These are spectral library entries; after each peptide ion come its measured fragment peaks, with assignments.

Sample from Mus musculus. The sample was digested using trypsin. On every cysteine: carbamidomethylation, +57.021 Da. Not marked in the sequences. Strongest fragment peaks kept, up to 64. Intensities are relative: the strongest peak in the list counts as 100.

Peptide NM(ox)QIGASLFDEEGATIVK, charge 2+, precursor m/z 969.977
- 246.181 (3.0) y2
- 262.083 (1.5) b2
- 264.085 (2.2)
- 381.920 (1.4)
- 385.276 (1.0)
- 390.144 (10.8) b3
- 461.314 (1.6)
- 475.228 (5.0)
- 535.278 (2.3)
- 560.240 (4.3) b5
- 561.815 (1.7)
- 585.241 (2.2)
- 588.368 (2.3) y6
- 614.258 (4.5) b6-NH3
- 631.274 (1.5)
- 633.289 (2.9)
- 700.297 (2.7) b7-H2O
- 705.332 (2.7)
- 715.345 (2.3)
- 718.317 (2.8) b7
- 753.384 (1.1)
- 775.358 (4.6)
- 798.893 (1.0)
- 813.384 (3.5) b8-H2O
- 840.515 (2.9)
- 917.945 (2.3)
- 928.823 (2.6)
- 934.439 (2.0)
- 938.984 (3.1)
- 951.467 (1.9)
- 952.974 (3.3)
- 961.483 (2.8) y9
- 965.233 (1.3)
- 972.480 (2.7)
- 974.404 (1.2)
- 974.951 (1.4)
- 1045.474 (1.6)
- 1108.538 (3.5) y10
- 1109.567 (2.5)
- 1306.991 (1.5)
- 1308.637 (2.8)
- 1309.294 (2.3)
- 1436.720 (7.9) y14
- 1919.902 (6.6)
- 1920.930 (7.3)
- 1938.940 (100.0) prec
- 1939.053 (3.5)
How sure: very high